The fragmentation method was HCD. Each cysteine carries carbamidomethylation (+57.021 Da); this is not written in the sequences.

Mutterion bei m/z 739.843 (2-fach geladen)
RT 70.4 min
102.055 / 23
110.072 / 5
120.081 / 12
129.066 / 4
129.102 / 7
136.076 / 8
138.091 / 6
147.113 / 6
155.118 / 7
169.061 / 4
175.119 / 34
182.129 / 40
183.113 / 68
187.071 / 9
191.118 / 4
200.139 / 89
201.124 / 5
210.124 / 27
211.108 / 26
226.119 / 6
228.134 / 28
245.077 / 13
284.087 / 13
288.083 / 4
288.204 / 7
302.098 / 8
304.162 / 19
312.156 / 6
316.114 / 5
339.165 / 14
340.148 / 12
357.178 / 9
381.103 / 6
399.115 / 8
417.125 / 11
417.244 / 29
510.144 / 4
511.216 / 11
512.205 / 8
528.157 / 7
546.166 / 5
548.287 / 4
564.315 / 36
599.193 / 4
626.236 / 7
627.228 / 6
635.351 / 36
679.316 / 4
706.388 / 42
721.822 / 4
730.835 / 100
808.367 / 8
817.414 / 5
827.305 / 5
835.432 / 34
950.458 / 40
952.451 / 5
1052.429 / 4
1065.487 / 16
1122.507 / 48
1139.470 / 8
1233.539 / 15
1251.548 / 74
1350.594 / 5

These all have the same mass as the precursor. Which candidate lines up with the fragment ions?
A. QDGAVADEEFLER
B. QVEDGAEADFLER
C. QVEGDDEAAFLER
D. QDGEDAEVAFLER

Option C.

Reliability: 99%
Fragment ions: 730.835 [prec-H2O++] | 200.139 [a2] | 1251.548 [y11] | 1122.507 [y10] | 706.388 [y6] | 950.458 [y8] | 564.315 [y4] | 635.351 [y5] | 175.119 [y1] | 835.432 [y7] | 417.244 [y3] | 228.134 [b2] | 210.124 [b2-H2O] | 211.108 [b2-NH3] | 102.055 [Imm-E] | 304.162 [y2] | 1065.487 [y9] | 1233.539 [y11-H2O] | 339.165 [b3-H2O] | 284.087 [int EGD-H2O] | 245.077 [int DE] | 340.148 [b3-NH3] | 120.081 [Imm-F] | 417.125 [int EGDD] | 511.216 [b5-H2O] | 187.071 [int EG] | 357.178 [b3] | 302.098 [int EGD] | 626.236 [b6-H2O] | 627.228 [b6-NH3] | 827.305 [b8-NH3] | 817.414 [y7-H2O] | 316.114 [int DEA] | 288.083 [int GDD] | 169.061 [int EG-H2O]